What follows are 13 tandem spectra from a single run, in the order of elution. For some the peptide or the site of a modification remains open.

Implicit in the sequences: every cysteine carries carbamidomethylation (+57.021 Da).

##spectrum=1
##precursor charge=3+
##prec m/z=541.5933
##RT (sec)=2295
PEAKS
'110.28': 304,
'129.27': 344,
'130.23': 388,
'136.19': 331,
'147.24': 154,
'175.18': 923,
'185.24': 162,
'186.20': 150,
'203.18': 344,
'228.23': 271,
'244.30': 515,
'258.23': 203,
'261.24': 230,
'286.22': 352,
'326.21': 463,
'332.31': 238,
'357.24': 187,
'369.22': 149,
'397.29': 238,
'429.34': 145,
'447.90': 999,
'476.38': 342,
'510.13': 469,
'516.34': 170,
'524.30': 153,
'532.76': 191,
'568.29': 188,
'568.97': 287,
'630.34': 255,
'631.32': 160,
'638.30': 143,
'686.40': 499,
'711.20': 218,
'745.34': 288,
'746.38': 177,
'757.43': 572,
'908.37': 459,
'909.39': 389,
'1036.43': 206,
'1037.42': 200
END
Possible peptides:
* DSN[Deamidated]GIVQYDNSGKPK [high, 85%]
* DSNGIVQ[Deamidated]YDNSGKPK [very low, 10%]
* DSNGIVQYDN[Deamidated]SGKPK [very low, 5%]
Same sequence; the site is what is uncertain.
Formula: C68H107N19O27; From protein: Putative tail sheath protein (SPN3US_0256, G5DEZ9); Taxon: Salmonella phage
Peak identities for the first candidate: immonium Y (136.19); y1 (147.24); a2 (175.18); b2 (203.18); y2 (244.30); y4 (429.34); y5 (516.34); y10++ (568.29); y6 (630.34); y13++ (711.20); y7 (745.34); y7 iso1 (746.38); y8 (908.37); y9 (1036.43)

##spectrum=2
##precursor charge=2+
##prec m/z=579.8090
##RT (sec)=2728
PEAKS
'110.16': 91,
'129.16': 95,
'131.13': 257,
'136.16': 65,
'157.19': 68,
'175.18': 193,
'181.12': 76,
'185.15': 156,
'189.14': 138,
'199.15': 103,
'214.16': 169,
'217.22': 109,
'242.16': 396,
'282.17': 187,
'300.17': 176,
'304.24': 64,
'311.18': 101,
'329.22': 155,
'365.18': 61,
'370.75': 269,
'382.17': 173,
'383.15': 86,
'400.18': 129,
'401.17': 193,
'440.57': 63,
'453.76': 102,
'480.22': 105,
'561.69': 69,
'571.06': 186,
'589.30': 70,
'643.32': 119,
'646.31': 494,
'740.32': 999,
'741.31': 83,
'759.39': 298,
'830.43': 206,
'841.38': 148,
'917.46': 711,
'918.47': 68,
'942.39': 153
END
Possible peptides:
* [Delta:H(2)C(2)]-SQSALGTAIER [moderate, 80%]
Peak identities: y1-H2O (157.19); y1 (175.18); a2 (214.16); b2 (242.16); y2 (304.24); b3-H2O (311.18); b3 (329.22); b4-H2O (382.17); b4 (400.18); p-H2O++ (571.06); y5 (589.30); a7 (643.32); y6 (646.31); y7 (759.39); y8 (830.43); y9 (917.46); y9 iso1 (918.47)

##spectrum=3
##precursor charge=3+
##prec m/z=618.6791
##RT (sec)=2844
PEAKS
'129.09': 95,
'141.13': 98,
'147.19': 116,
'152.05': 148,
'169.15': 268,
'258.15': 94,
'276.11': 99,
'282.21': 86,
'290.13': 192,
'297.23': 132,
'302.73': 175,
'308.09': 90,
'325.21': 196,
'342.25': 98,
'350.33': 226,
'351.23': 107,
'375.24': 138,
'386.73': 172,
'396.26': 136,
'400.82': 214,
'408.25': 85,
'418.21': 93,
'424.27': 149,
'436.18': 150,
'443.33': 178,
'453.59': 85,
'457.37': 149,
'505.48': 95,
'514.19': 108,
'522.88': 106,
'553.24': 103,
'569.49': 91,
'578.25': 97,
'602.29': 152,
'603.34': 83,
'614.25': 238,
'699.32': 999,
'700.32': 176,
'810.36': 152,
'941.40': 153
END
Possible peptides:
* [Acetyl]-HQKPVPALNQPGGIVEK [high, 85%]
Formula: C83H136N24O24
Peak identities: y1-H2O (129.09); y1 (147.19); a1 (152.05); y2 (276.11); b2-H2O (290.13); b2 (308.09); y7++ (350.33); y3 (375.24); b7++ (400.82); a3 (408.25); b3-H2O or b11+++ (418.21); b3 (436.18); b8++ (457.37); b9++ (514.19); b10-H2O++ (569.49); b10++ (578.25); y6 (602.29); b5-H2O (614.25); y7 (699.32); y7 iso1 (700.32); y8-NH3 (810.36); y9 (941.40)

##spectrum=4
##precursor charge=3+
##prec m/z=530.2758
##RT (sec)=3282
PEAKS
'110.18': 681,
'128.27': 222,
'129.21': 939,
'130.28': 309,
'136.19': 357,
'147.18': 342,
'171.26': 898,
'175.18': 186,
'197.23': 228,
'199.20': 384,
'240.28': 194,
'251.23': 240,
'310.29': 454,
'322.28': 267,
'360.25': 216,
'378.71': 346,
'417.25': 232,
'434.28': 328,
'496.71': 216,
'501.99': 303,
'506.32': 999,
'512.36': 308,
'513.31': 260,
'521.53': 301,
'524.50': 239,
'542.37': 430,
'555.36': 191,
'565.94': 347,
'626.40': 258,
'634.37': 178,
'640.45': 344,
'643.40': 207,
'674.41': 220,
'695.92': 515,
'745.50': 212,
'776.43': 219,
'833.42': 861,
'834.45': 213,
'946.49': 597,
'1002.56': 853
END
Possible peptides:
* [Acetyl]-LRDQYDLHPVYK [low, 40%]
Peak identities: immonium H (110.18); y1-H2O (129.21); immonium Y (136.19); y1 (147.18); y2 (310.29); y5++ (322.28); y6++ (378.71); b6++ (417.25); y4 (506.32); p-H2O+++ (524.50); b8++ (542.37); b4 (555.36); y5-NH3 (626.40); b10++ (640.45); y5 (643.40); b6 (833.42); b6 iso1 (834.45); b7 (946.49)

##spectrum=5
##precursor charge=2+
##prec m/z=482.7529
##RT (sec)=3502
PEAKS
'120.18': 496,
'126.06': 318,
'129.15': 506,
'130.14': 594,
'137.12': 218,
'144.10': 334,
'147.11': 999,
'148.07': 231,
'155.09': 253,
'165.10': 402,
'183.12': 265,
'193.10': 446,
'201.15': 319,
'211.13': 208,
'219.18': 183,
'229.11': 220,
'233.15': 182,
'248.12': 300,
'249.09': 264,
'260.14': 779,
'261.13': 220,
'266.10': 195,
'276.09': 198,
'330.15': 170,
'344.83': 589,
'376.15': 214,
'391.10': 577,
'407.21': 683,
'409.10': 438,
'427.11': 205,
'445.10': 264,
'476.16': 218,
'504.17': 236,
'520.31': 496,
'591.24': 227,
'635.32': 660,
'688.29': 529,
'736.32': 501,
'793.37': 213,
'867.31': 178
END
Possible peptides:
* [Acetyl]-EGTDLFLK [high, 85%]
Formula: C44H69N9O15
Peak identities: immonium F (120.18); a1 (144.10); y1 (147.11); a2 (201.15); b2-H2O (211.13); b2 (229.11); y2 (260.14); b3 (330.15); y3 (407.21); b4-H2O (427.11); b4 (445.10); y4 (520.31); y5 (635.32); y6 (736.32); y7 (793.37)

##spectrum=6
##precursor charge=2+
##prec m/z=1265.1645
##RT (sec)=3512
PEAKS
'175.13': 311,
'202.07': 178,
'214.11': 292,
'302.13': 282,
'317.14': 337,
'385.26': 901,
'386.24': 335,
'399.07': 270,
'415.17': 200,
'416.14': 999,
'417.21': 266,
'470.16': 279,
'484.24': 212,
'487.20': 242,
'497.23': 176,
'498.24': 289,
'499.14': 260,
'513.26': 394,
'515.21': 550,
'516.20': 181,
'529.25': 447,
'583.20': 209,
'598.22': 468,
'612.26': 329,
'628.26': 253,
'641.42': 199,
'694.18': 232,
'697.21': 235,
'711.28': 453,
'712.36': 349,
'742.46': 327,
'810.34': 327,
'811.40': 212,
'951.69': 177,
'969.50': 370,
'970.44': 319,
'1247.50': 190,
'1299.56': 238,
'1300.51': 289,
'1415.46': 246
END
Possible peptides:
* VNSDVLTVSTVN[Deamidated]SQDQVTQKPLR [low, 45%]
* VNSDVLTVSTVNSQ[Deamidated]DQVTQKPLR [very low, 20%]
* VNSDVLTVSTVNSQDQVTQKPLR via the M+1 peak [very low, 15%]
* VNSDVLTVSTVNSQDQ[Deamidated]VTQKPLR [very low, 10%]
Peak identities for the first candidate: y1 (175.13); b2 (214.11); y3 (385.26); y3 iso1 (386.24); b4-NH3 (399.07); b4 (416.14); b4 iso1 (417.21); a5 (487.20); b5-H2O (497.23); b5-NH3 (498.24); y4 (513.26); b5 (515.21); b5 iso1 (516.20); b6 (628.26); y5 (641.42); b7-H2O (711.28); y6 (742.46); b8-H2O (810.34); y17++ (951.69); y8 (969.50); b13-H2O or y11 (1299.56); b13-NH3 (1300.51)

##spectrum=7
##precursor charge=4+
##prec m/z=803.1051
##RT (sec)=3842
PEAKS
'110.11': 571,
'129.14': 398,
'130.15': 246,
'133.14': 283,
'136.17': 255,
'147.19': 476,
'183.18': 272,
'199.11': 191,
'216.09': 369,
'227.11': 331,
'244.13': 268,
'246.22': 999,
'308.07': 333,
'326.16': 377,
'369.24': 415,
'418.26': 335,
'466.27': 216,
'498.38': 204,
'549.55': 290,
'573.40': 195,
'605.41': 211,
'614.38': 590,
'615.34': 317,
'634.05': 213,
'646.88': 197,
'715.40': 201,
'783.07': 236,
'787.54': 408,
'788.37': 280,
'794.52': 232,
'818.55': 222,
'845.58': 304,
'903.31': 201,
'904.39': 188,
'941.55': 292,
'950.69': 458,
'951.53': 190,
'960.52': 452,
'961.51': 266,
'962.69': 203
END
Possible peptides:
* CM[Oxidation]QM[Dioxidation]AMHGVDTPIDYLNSHGTSTPVGDVK [low, 45%]
* CM[Oxidation]QMAM[Dioxidation]HGVDTPIDYLNSHGTSTPVGDVK [very low, 35%]
* CMQM[Oxidation]AM[Dioxidation]HGVDTPIDYLNSHGTSTPVGDVK [very low, 10%]
Same sequence; the site is what is uncertain.
Peak identities for the first candidate: immonium H (110.11); y1-H2O (129.14); a1 (133.14); immonium Y (136.17); y1 (147.19); y2 (246.22); b2 (308.07); y4 (418.26); b8++ (498.38); y11++ (549.55); b10++ (605.41); y6 (614.38); y6 iso1 (615.34); y18+++ (634.05); y7 (715.40); b14++ (818.55); y16++ (845.58); y18-H2O++ (941.55); y18++ (950.69); y10 (960.52); y10 iso1 (961.51)

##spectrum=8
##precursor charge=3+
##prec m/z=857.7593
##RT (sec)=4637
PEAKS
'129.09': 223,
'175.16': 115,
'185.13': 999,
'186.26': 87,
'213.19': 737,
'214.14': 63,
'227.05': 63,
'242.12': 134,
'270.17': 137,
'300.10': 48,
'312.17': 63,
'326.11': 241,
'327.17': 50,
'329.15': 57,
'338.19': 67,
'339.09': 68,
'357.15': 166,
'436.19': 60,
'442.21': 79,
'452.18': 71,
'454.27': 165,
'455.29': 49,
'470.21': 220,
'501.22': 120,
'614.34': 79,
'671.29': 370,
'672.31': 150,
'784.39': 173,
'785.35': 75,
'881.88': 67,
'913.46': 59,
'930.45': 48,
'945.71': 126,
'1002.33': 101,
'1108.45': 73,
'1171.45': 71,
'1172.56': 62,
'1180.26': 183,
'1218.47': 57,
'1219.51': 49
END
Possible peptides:
* IVGSPDLKPETSESW[Dioxidation]ELGLYYR [high, 85%]
Formula: C116H175N27O39
Peak identities: y1 (175.16); a2 (185.13); b2 (213.19); a3 (242.12); b3 (270.17); a4 (329.15); y2 (338.19); b4 (357.15); b5-H2O (436.19); b5 (454.27); b5 iso1 (455.29); y3 (501.22); y4 (614.34); y5 (671.29); y5 iso1 (672.31); y6 (784.39); y6 iso1 (785.35); y14++ (881.88); y7 (913.46); y15++ (945.71); y16++ (1002.33); y20++ (1180.26); y9 (1218.47); y9 iso1 (1219.51)

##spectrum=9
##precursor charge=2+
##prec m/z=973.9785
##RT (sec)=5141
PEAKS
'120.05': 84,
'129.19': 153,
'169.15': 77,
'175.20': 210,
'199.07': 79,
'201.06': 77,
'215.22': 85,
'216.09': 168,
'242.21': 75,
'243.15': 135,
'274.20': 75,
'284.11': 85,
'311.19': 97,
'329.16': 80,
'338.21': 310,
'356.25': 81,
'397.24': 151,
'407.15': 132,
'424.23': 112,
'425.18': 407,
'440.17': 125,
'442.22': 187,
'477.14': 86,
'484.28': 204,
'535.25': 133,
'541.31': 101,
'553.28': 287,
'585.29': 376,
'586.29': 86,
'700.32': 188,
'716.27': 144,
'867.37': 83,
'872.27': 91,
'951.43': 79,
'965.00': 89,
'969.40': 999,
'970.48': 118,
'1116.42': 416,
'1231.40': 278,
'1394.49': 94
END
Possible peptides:
* ELLS[Dehydrated]QYDFPGDDTPIVR [high, 90%]
Formula: C88H131N21O29
Peak identities: immonium F (120.05); y1 (175.20); a2 (215.22); b2 (243.15); y2 (274.20); b3-H2O (338.21); b3 (356.25); a4 (397.24); b4-H2O (407.15); b4 (425.18); y4 (484.28); b5-H2O (535.25); b5 (553.28); y5 (585.29); y5 iso1 (586.29); y6 (700.32); b6 (716.27); y8 (872.27); y9-H2O (951.43); p-H2O++ (965.00); y9 (969.40); y9 iso1 (970.48); y10 (1116.42); y11 (1231.40); y12 (1394.49)

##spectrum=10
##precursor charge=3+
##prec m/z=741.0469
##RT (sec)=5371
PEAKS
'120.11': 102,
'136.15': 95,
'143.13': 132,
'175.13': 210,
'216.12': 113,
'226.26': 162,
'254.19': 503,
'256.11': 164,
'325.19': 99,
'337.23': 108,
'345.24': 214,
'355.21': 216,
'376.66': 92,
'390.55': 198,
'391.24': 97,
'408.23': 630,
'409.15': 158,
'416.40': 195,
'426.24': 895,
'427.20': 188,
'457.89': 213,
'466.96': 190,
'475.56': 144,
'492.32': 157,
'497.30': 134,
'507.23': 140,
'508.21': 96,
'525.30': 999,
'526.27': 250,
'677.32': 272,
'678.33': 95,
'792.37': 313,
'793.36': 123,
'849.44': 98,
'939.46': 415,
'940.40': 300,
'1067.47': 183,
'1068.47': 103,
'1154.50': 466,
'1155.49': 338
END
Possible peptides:
* [Delta:H(2)C(2)]-VQTAVPGTSTVSQFDNAFGIR [high, 85%]
From protein: Uncharacterized protein (SPN3US_0022, G5DEB5); Taxon: Salmonella phage
Peak identities: immonium F (120.11); y1 (175.13); b2 (254.19); b3-H2O (337.23); y3 (345.24); b3 (355.21); b4-H2O (408.23); b4 (426.24); b4 iso1 (427.20); y4 (492.32); a5 (497.30); b5-H2O (507.23); b5 (525.30); b5 iso1 (526.27); y6 (677.32); y6 iso1 (678.33); y7 (792.37); y7 iso1 (793.36); y8 (939.46); y8 iso1 (940.40); y9 (1067.47); y9 iso1 (1068.47); y10 (1154.50); y10 iso1 (1155.49)

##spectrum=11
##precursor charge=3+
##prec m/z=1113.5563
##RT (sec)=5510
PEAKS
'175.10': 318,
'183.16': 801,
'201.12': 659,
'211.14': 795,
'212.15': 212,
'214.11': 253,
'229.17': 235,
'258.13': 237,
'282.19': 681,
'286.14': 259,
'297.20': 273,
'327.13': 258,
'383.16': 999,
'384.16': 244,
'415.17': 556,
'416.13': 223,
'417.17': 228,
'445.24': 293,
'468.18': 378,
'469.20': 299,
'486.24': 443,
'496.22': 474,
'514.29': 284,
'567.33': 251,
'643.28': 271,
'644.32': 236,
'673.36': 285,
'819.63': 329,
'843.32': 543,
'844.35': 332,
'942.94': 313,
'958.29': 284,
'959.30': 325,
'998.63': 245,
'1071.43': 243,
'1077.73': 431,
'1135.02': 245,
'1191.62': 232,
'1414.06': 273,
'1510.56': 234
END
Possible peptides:
* EVN[Deamidated]GLPLAYLDSAASAQKPNQVIDAESAFYR [low, 60%]
* EVNGLPLAYLDSAASAQKPN[Deamidated]QVIDAESAFYR [very low, 15%]
* EVNGLPLAYLDSAASAQKPNQ[Deamidated]VIDAESAFYR [very low, 10%]
Same sequence; the site is what is uncertain.
Peak identities for the first candidate: y1 (175.10); a2 (201.12); b2-H2O (211.14); b2 (229.17); b3-NH3 (327.13); b4-H2O (383.16); b4-H2O iso1 (384.16); y3-NH3 (468.18); b5-H2O (496.22); b5 (514.29); y5 (643.28); y14++ (819.63); y7 (843.32); y7 iso1 (844.35); y8 (958.29); y9 or b10 (1071.43); b22++ or y21++ (1135.02)

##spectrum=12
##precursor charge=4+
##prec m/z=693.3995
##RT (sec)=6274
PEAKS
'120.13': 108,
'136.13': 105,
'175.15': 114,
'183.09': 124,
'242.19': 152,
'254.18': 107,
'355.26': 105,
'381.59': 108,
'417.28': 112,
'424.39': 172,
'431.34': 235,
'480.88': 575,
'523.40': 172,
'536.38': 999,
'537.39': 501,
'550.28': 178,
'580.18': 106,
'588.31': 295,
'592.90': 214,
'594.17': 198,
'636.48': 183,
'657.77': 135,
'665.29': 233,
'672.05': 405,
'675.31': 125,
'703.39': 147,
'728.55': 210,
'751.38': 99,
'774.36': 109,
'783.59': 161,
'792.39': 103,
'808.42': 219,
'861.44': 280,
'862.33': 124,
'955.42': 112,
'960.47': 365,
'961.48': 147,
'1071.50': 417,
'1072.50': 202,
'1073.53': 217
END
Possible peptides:
* LPAHM[Oxidation]VPVVLLQLASLPLSAN[Deamidated]GKLDR via the M+1 peak [high, 85%]
Formula: C125H213N33O35S
Peak identities: y1 (175.15); a2 (183.09); a3 (254.18); b7++ (381.59); b8++ or y8++ (431.34); b9++ (480.88); y10++ (536.38); y5 (588.31); y11++ (592.90); y12++ (636.48); b12++ (657.77); b6 (665.29); y13++ (672.05); y6 (703.39); y14++ (728.55); y7 (774.36); y15-H2O++ (783.59); y15++ (792.39); y8 or b8 (861.44); y18++ or b18++ (955.42); b9 (960.47); b9 iso1 (961.48); y10 (1071.50); y10 iso1 (1072.50); b10 (1073.53)

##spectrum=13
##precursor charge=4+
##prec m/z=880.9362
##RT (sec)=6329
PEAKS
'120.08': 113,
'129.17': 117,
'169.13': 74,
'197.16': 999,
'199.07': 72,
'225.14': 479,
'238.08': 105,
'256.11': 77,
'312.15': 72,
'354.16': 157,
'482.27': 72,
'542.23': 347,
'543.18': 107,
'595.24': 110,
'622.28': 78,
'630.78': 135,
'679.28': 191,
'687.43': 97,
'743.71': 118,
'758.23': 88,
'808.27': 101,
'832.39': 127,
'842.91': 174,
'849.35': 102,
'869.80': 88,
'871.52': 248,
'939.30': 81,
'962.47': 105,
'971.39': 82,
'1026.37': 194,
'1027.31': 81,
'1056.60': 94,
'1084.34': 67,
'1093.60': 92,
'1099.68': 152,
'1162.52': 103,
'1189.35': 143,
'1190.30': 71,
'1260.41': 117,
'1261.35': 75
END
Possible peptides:
* [Delta:H(2)C(2)]-VVEGTQFECLKDTFVGPTLIAYSMEHPGAAAR [low, 40%]
Peak identities: immonium F (120.08); a2 (197.16); b2 (225.14); b3 (354.16); y6 (542.23); y6 iso1 (543.18); y11++ or b10++ (595.24); b6-H2O (622.28); y12++ (630.78); y7 (679.28); y13++ (687.43); y14++ (743.71); y8 (808.27); y16++ (842.91); y17++ (871.52); y9 (939.30); y10 (1026.37); y10 iso1 (1027.31); y29+++ (1056.60); y21-H2O++ or y30-H2O+++ (1093.60); y30+++ (1099.68); y11 or b10 (1189.35); y12 (1260.41); y12 iso1 (1261.35)

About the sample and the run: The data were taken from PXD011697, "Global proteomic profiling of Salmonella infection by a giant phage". Biological source: Salmonella phage SPN3US. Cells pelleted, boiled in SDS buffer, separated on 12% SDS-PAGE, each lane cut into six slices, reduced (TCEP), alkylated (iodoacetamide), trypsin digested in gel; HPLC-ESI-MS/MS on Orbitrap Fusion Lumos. Conditions of this sample: material: cells; medium: M9CA medium with glucose. Protease used: trypsin. Instrument used: Orbitrap Fusion Lumos. Expect fragment mass errors of up to 0.5 m/z.